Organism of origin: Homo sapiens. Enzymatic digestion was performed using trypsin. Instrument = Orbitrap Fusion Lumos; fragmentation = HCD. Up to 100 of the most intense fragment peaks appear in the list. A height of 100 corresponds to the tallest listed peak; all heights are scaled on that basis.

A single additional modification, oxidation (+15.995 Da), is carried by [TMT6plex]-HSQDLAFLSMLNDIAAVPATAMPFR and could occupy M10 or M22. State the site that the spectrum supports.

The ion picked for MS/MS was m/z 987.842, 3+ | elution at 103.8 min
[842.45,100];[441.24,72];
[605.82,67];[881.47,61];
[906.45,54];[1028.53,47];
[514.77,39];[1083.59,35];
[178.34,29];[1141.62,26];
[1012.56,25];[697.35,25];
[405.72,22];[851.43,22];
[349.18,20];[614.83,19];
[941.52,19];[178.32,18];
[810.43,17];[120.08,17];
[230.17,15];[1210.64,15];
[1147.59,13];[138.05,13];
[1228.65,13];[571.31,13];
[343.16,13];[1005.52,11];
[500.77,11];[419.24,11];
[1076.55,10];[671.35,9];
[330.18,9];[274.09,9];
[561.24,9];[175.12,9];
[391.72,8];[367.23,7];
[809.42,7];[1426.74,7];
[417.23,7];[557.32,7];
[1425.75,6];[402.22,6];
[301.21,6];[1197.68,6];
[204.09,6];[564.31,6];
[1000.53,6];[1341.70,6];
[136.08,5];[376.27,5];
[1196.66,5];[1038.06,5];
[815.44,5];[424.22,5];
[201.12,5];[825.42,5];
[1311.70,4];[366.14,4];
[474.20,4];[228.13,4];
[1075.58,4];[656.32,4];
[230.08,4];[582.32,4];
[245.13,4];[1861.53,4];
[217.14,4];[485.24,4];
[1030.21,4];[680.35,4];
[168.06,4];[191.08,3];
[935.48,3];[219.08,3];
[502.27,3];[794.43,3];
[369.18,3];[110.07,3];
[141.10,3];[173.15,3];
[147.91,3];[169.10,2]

Supporting ion data: b(13)(2+) at 851.43, y(8) at 906.45 and y(11) at 1147.59. Fit: M22, not M10. M22 is the modified position, so the peptide reads [TMT6plex]-HSQDLAFLSMLNDIAAVPATAM[Oxidation]PFR.

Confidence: 99%
Ions assigned: {"842.45": "y(8)-64", "441.24": "b(6)(2+)", "605.82": "b(9)-18(2+)", "881.47": "b(6)", "906.45": "y(8)", "1028.53": "b(7)", "514.77": "b(7)(2+)", "1083.59": "y(11)-64", "1141.62": "b(8)", "1012.56": "y(10)-64", "697.35": "b(4)", "405.72": "b(5)(2+)", "851.43": "b(13)(2+)", "349.18": "b(4)(2+)", "614.83": "b(9)(2+)", "941.52": "y(9)-64", "810.43": "b(5)", "120.08": "Imm-F", "230.17": "tag ion", "1210.64": "b(9)-18", "1147.59": "y(11)", "1228.65": "b(9)", "571.31": "b(8)(2+)", "343.16": "internal-LND", "1005.52": "y(9)", "419.24": "y(3)", "1076.55": "y(10)", "671.35": "b(10)-18(2+)", "175.12": "y(1)", "367.23": "b(1)", "1425.75": "y(14)-64", "402.22": "y(3)-17", "564.31": "b(3)-18", "201.12": "internal-LS", "1311.70": "y(13)-64", "474.20": "internal-MLND", "228.13": "internal-LN", "230.08": "internal-ND", "582.32": "b(3)", "245.13": "internal-PF", "217.14": "internal-PF-28", "680.35": "b(10)(2+)", "191.08": "internal-SM-28", "219.08": "internal-SM", "502.27": "y(4)-64", "110.07": "Imm-H"}